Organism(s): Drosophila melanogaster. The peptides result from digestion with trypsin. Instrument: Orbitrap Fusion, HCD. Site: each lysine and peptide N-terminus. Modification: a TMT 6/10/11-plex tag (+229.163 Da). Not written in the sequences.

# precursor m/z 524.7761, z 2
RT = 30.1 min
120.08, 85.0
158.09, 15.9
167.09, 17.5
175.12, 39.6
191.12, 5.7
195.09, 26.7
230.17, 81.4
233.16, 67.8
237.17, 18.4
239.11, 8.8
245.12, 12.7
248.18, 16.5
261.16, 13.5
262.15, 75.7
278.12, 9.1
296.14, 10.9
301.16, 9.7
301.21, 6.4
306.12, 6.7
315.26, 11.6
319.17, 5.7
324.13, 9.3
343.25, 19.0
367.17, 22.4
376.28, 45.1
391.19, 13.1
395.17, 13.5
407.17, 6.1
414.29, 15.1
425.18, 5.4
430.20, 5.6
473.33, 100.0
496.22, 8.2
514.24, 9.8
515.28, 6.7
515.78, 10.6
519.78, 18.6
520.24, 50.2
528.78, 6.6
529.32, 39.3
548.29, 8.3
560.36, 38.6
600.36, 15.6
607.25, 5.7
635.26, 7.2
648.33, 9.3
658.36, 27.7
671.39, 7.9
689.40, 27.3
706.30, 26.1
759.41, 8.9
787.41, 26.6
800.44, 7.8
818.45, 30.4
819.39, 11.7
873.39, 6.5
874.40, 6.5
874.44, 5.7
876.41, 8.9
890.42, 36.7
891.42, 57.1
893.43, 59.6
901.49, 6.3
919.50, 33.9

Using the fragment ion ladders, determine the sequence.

The neutral mass of the precursor (m/z 524.7761, 2+) is 1047.538 Da.

y series, C-terminal end first, starting from the mass of water plus a proton (19.018):
y1 175.12: +156.10 = R
y2 262.15: +87.03 = S
y3 391.19: +129.04 = E
y4 520.24: +129.05 = E
y5 635.26: +115.02 = D
y6 706.30: +71.04 = A
Remainder from the last y ion to MH+: 342.24 = L/I with the terminal +229.16

b series, read from the N-terminus, beginning at a proton (1.007):
b1 343.25: +342.24 = L/I with the terminal +229.16
b2 414.29: +71.04 = A
b3 529.32: +115.03 = D
b4 658.36: +129.04 = E
b5 787.41: +129.05 = E
b6 874.44: +87.03 = S
From: last b ion; to: whole peptide (MH+ - H2O); difference: 156.09 = R

Peptide: LADEESR | calculated mass: 1047.540 Da. These steps cannot tell L from I.

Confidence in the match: very strong, 99%
Peak labels: 175.12 y1, 262.15 y2, 391.19 y3, 520.24 y4, 635.26 y5, 706.30 y6, 343.25 b1, 414.29 b2, 529.32 b3, 658.36 b4, 787.41 b5, 874.44 b6, 158.09 y1-NH3, 245.12 y2-NH3, 315.26 a1, 759.41 a5, 230.17 intact tag